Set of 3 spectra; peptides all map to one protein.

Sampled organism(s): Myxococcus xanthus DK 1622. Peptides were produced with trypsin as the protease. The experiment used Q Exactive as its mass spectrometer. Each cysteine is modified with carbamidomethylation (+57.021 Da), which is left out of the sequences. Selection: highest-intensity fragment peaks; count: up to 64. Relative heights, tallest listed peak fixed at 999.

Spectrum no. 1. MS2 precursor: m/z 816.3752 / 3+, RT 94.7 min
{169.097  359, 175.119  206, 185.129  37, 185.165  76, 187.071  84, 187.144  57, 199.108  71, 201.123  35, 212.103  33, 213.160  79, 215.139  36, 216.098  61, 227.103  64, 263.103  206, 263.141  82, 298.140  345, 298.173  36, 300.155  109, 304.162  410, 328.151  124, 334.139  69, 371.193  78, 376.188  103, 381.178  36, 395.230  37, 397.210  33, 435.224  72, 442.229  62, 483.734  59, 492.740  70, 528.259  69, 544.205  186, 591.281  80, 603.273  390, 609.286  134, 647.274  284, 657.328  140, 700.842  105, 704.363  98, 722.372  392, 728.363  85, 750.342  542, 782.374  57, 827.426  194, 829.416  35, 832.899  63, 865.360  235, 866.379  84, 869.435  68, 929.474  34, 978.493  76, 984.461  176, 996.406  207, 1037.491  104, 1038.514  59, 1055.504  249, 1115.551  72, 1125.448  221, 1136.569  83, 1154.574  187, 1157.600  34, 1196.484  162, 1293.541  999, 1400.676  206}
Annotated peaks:
- 1293.541: y_11
- 750.342: y_6
- 304.162: y_2
- 722.372: b_7
- 603.273: y_5
- 169.097: PA internal
- 298.140: PAE internal
- 647.274: y_11^2
- 1055.504: b_10
- 865.360: y_7
- 1125.448: y_9
- 996.406: y_8
- 175.119: y_1
- 263.103: FD internal
- 1154.574: b_11
- 544.205: PAEMD internal
- 984.461: b_9
- 1196.484: y_10
- 657.328: PPSLFD internal
- 609.286: b_6
- 328.151: b_3
- 300.155: a_3
- 1037.491: b_10-H2O
- 376.188: LFD internal
- 704.363: b_7-H2O
- 1136.569: b_11-H2O
- 591.281: b_6-H2O
- 199.108: a_2
- 334.139: FDA internal
- 869.435: b_8
- 227.103: b_2
- 395.230: PPSL internal
- 201.123: SL internal
- 397.210: VPAE internal
First choice: PETPPSLFDAVPAEMDFPSDER - 0.99
Apparently also in the isolation window: DALAALMVTYPSTHGVFEEEIR/3 at m/z 817.08, with b_2 187.071, b_4 371.193, b_5 442.229, y_8 978.493, y_9 1115.551, y_12 1400.676

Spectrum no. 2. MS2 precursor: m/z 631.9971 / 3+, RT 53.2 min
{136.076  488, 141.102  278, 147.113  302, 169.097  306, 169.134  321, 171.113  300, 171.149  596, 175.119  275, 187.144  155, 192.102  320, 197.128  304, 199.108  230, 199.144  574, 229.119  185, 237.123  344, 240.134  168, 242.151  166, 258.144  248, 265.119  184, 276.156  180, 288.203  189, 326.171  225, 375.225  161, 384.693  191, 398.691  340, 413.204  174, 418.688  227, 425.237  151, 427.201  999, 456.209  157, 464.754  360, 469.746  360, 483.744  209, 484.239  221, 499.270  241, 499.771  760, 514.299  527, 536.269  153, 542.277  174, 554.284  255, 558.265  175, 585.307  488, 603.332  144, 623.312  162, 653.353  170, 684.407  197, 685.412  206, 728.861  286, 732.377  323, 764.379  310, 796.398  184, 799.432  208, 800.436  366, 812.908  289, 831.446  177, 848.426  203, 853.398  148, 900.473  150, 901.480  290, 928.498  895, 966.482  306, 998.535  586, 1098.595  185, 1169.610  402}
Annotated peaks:
- 427.201: b_8^2
- 928.498: y_8
- 464.754: y_8^2
- 398.691: b_7^2
- 732.377: y_6
- 966.482: b_9
- 147.113: y_1
- 554.284: PVEVE internal
- 258.144: y_2-H2O
- 418.688: b_8-NH3^2
- 326.171: PVE internal
- 483.744: b_9^2
- 1098.595: y_10
- 276.156: y_2
- 831.446: y_7
- 558.265: b_5
- 653.353: PVEVEV internal
- 240.134: b_3-NH3
- 375.225: y_3
- 425.237: PVEV internal
- 853.398: b_8
- 603.332: y_5
First choice: KAGWDTHGLPVEVEVEK - 0.99

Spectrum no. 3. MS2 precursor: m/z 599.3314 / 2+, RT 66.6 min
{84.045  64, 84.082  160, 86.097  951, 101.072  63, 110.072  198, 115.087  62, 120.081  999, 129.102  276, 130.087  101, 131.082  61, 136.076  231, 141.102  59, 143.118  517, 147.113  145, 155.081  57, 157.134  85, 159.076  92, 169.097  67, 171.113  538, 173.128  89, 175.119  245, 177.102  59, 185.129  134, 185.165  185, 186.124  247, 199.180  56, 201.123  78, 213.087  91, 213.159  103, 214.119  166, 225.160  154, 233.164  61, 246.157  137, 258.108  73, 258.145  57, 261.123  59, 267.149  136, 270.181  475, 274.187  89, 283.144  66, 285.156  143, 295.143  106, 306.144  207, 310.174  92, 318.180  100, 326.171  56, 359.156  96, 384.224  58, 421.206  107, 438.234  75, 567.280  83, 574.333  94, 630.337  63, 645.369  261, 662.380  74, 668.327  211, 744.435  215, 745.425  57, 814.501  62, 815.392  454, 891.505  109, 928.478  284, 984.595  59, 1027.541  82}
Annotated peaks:
- 120.081: imm. F
- 86.097: imm. L/I
- 171.113: b_2
- 143.118: a_2
- 270.181: b_3
- 815.392: y_6
- 928.478: y_7
- 129.102: y_1-H2O
- 136.076: imm. Y
- 668.327: y_5
- 185.165: LV-CO internal
- 84.082: imm. K-NH3
- 147.113: y_1
- 421.206: y_3-NH3
- 213.159: LV internal
- 130.087: y_1-NH3
- 359.156: TEQ internal
- 310.174: y_2
- 567.280: y_4
- 1027.541: y_8
- 438.234: y_3
- 258.108: EQ internal
- 84.045: imm. E-H2O
- 101.072: imm. Q
First choice: GLVLFTEQYK - 0.99

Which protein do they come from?
Isoleucine--tRNA ligase (ileS, Q1CZ22).

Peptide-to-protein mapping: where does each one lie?
PETPPSLFDAVPAEMDFPSDER (2-23), KAGWDTHGLPVEVEVEK (89-105), GLVLFTEQYK (406-415).

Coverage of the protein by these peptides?
Of the 1247 residues in the protein, the peptides cover 49, or 4%.